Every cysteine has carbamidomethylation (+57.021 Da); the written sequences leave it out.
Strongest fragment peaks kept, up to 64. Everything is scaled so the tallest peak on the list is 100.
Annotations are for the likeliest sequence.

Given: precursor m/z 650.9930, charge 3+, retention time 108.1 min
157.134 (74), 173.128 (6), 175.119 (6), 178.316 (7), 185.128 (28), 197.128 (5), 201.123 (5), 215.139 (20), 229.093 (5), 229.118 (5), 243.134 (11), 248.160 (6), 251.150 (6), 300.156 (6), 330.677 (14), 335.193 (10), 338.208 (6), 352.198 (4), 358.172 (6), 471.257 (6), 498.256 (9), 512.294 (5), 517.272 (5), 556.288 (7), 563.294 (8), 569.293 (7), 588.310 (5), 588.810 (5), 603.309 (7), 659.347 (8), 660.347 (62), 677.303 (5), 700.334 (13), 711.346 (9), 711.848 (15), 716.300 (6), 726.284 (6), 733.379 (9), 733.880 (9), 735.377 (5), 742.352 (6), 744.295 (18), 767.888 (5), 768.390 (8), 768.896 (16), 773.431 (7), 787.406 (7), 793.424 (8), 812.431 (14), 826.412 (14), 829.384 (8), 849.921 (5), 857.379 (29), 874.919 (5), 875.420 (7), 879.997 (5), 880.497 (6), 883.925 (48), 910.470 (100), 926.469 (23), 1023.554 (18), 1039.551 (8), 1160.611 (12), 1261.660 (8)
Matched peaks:
m/z 248.160: y(2) +TK
m/z 335.193: y(3) +S
m/z 498.256: y(4) +Y
m/z 569.293: y(5) +A
m/z 700.334: y(6) +M
m/z 910.470: y(8) +PI
m/z 1023.554: y(9) +I
m/z 1160.611: y(10) +H
m/z 1261.660: y(11) +T
m/z 733.379: y(13)^2+ +GF
m/z 768.896: y(14)^2+ +A
m/z 826.412: y(15)^2+ +D
m/z 883.925: y(16)^2+ +D
m/z 185.128: b(2) +AL
m/z 300.156: b(3) +D
m/z 874.919: y(16)-18^2+
m/z 157.134: a(2)
m/z 201.123: int LD-28
m/z 229.118: int LD
m/z 251.150: int HI
m/z 352.198: int THI
m/z 733.880: y(13)^2+ isotope
m/z 875.420: y(16)-18^2+ isotope
Peptide: ALDDAGFTHIPIMAYSTK 0.99
PTMs: none; Elemental formula: C88H135N21O27S; Calculated mass: 1949.9557 Da; Precursor error: +0.8 ppm; Bond coverage: 13 of 17; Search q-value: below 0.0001

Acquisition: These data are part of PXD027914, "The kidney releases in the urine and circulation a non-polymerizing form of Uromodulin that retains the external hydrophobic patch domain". The sample: organism: Homo sapiens; method: Orbitrap Fusion Lumos, trypsin digest, EThcD. The digest was prepared with trypsin. Fragment ions were generated by HCD.